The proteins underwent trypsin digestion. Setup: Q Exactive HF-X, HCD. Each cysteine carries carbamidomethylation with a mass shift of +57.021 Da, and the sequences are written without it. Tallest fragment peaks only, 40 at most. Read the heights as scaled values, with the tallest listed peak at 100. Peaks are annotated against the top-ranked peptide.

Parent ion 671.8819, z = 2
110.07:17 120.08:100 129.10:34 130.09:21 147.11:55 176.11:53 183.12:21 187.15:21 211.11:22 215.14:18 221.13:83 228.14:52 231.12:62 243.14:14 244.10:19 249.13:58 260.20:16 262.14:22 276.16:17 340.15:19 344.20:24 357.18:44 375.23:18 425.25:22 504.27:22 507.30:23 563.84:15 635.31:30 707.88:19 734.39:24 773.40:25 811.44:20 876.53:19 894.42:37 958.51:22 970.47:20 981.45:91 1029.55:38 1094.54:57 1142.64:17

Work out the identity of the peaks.
y1 +K at 147.11; y2 +I at 260.20; y7 at 876.53; y8^2 +H at 507.30; y9^2 +L at 563.84; b8 at 970.47; y1-H2O at 129.10; y1-NH3 at 130.09; immonium H at 110.07; immonium F at 120.08

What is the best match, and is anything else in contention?
TDLHNFIEIIK, 99%
Looks chimeric with: FTLSCVMEIDK (2+, m/z 671.83): b2 at 249.13; y2 at 262.14; y3 at 375.23; y4 at 504.27; y5 at 635.31; y6 at 734.39; y7 at 894.42; y8 at 981.45; y9 at 1094.54